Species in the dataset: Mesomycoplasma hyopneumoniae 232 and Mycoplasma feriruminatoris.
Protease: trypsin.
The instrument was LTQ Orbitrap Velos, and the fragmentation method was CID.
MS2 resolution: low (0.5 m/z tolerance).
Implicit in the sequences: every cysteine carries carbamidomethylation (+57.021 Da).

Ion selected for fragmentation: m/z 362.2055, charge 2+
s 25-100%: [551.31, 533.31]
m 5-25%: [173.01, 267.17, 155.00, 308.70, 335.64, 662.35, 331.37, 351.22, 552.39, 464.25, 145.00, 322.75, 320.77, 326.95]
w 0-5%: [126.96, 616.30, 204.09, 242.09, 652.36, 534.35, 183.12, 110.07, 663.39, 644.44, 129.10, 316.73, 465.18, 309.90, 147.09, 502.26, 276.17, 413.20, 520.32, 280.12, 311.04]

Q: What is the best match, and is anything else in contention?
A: ATSIFGK (prob. 0.99)

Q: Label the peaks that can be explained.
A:
a2: 145.00
y1: 147.09
b2-H2O: 155.00
b2: 173.01
y2: 204.09
b3-H2O: 242.09
y5-H2O(2+): 267.17
y6(2+): 326.95
y3: 351.22
y4: 464.25
y4 iso1: 465.18
b5-H2O: 502.26
y5-H2O: 533.31
y5: 551.31
y5 iso1: 552.39
y6: 652.36

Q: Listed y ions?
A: y1, y2, y3, y4, y5 and y6.

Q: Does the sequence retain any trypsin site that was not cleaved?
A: None present.

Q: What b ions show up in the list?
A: b2.